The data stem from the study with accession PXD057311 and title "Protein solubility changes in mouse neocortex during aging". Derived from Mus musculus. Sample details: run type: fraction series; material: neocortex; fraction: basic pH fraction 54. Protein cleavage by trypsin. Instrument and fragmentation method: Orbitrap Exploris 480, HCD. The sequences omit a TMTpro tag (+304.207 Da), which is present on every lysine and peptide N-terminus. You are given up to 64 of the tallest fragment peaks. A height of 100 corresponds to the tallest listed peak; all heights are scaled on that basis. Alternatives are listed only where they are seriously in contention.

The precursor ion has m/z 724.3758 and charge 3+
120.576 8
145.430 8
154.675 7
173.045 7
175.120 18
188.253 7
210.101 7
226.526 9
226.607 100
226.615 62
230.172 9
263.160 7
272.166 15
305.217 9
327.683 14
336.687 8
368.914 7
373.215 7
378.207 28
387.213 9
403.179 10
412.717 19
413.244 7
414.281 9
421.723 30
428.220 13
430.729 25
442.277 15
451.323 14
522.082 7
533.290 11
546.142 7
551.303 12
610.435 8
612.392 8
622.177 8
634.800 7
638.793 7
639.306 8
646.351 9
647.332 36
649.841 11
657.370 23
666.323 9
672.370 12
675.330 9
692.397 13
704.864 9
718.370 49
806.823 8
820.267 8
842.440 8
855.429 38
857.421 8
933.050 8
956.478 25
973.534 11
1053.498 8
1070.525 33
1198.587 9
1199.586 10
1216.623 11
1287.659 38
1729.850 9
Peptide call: HTETSLQNTHANLNMR
Estimated confidence: firm
Next best: none
Modifications: only the fixed ones
Formula: C83[13C]7H148N28[15N]2O30S
Mass error: +8.4 ppm
Bonds covered: 13 of 15
Fragment matches:
ion	m/z
y6	718.370
y7	855.429
y5	647.332
y9	1070.525
b5-H2O++	421.723
b4-H2O++	378.207
b5++	430.729
y8	956.478
y1	175.120
b1	442.277
b2++	272.166
b3-H2O++	327.683
y7++	428.220
b3	672.370
b7++	551.303
y4	533.290
b9-H2O++	649.841
b6	973.534
y10 iso1	1199.586
y3-NH3	403.179
y15	1729.850
y10	1198.587
b4++	387.213
tag ion	305.217
a1	414.281
y9-NH3	1053.498
b3++	336.687
b5-H2O	842.440
b2-H2O++	263.160